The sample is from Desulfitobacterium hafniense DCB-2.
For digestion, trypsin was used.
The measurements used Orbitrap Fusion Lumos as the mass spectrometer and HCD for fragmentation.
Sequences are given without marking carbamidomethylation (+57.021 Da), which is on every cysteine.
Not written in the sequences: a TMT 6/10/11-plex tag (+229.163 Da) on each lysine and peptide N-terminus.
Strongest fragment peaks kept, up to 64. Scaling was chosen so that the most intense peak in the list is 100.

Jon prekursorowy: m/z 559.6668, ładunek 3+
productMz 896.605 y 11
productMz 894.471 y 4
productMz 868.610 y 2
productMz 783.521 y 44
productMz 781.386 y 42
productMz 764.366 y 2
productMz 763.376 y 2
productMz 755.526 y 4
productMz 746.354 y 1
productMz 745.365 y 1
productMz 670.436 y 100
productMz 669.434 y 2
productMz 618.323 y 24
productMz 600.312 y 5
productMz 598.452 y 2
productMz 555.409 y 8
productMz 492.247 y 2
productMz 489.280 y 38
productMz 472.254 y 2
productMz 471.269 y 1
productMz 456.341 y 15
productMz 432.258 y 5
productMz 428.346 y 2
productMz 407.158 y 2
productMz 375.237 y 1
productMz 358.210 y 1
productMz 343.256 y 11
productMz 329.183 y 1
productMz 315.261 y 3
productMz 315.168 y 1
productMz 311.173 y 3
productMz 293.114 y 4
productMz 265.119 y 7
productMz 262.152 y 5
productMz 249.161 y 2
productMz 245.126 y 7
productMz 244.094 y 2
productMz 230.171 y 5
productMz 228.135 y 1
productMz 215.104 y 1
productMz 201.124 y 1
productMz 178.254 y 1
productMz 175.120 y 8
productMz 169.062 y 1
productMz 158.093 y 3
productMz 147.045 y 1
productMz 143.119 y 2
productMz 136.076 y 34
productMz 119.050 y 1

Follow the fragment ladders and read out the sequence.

The 3+ precursor at m/z 559.6668 corresponds to a neutral mass of 1675.979 Da.

The y ladder begins at 19.018 (water plus a proton) and is read from the C-terminus:
y1 175.120: +156.102 = R
y2 262.152: +87.032 = S
y3 375.237: +113.085 = L/I
y4 432.258: +57.021 = G
y5 489.280: +57.022 = G
y6 618.323: +129.043 = E
y7 781.386: +163.063 = Y
y8 894.471: +113.085 = L/I
Last y ion to whole peptide (MH+): 782.51 = an unread stretch

b series (read from the N-terminus; start 1.007, a proton):
b1 343.256: +342.249 = L/I with the terminal +229.16
b2 456.341: +113.085 = L/I
b3 555.409: +99.068 = V
b4 670.436: +115.027 = D
b5 783.521: +113.085 = L/I
b6 896.605: +113.084 = L/I

Sequence matched: LIVDLIYEGGISR (theoretical mass 1675.971 Da). Caveat: nothing in these steps tells L from I.

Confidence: firm, 99%
Peak assignments: 670.436 = b4; 783.521 = b5; 781.386 = y7; 489.280 = y5; 136.076 = immonium Y; 618.323 = y6; 456.341 = b2; 343.256 = b1; 896.605 = b6; 175.120 = y1; 555.409 = b3; 245.126 = y2-NH3; 265.119 = internal YE-CO; 432.258 = y4; 230.171 = whole tag; 600.312 = y6-H2O; 262.152 = y2; 755.526 = a5; 293.114 = internal YE; 894.471 = y8; 315.261 = a1; 158.093 = y1-NH3; 472.254 = y5-NH3; 407.158 = internal YEGG; 428.346 = a2; 244.094 = internal EGG; 763.376 = y7-H2O; 868.610 = a6; 764.366 = y7-NH3; 215.104 = internal VD; 375.237 = y3; 201.124 = internal IS; 315.168 = internal GGIS; 471.269 = y5-H2O; 228.135 = internal GGI; 358.210 = y3-NH3